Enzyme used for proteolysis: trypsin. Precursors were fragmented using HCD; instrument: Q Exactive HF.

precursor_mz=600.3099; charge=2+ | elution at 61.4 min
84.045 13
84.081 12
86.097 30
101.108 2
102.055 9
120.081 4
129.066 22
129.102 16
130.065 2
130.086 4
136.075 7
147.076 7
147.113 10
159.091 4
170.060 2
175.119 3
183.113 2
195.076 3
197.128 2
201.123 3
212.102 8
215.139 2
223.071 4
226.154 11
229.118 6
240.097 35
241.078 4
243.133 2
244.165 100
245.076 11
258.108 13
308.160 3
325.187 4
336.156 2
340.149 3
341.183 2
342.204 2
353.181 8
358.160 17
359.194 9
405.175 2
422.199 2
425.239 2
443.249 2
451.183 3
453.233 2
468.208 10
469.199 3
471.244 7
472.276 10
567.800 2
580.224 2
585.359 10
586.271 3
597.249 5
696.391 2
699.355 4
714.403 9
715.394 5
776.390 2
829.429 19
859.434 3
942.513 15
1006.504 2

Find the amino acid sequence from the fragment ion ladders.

From precursor m/z 600.3099 and charge 2+, the neutral mass comes to 1198.605 Da.

y ions: C-terminus first, starting mass water plus a proton (19.018):
y1 147.113: +128.095 = K
y2 244.165: +97.052 = P
y3 359.194: +115.029 = D
y4 472.276: +113.082 = L/I
y5 585.359: +113.083 = L/I
y6 714.403: +129.044 = E
y7 829.429: +115.026 = D
y8 942.513: +113.084 = L/I
From: last y ion; to: whole peptide (MH+); difference: 257.10 = maybe A + W, or C(+57.02) + P, or E + Q; order not shown

Reading, N- to C-terminus: <gap 257.10>LDELLDPK (unresolved stretches are given as masses). L stands for leucine or isoleucine, which have the same mass.

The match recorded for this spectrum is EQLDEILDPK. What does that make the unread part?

257.10: EQ, 257.101 by calculation
Its calculated mass is 1198.608 Da, and the precursor gives 1198.605.

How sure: confident
Peaks accounted for: 84.05 [imm E-H2O], 84.08 [imm K-NH3], 86.10 [imm L/I], 101.11 [imm K], 102.06 [a1], 129.10 [y1-H2O], 130.09 [y1-NH3], 147.11 [y1], 201.12 [int LD-CO], 215.14 [int EI-CO], 226.15 [y2-H2O], 229.12 [int LD], 240.10 [b2-H2O], 243.13 [int EI], 244.17 [y2], 245.08 [int DE], 258.11 [b2], 340.15 [int LDE-H2O], 341.18 [y3-H2O], 342.20 [int ILD], 353.18 [b3-H2O], 358.16 [int LDE], 359.19 [y3], 468.21 [b4-H2O], 471.24 [int LDEI], 472.28 [y4], 585.36 [y5], 597.25 [b5-H2O], 696.39 [y6-H2O], 714.40 [y6], 829.43 [y7], 942.51 [y8]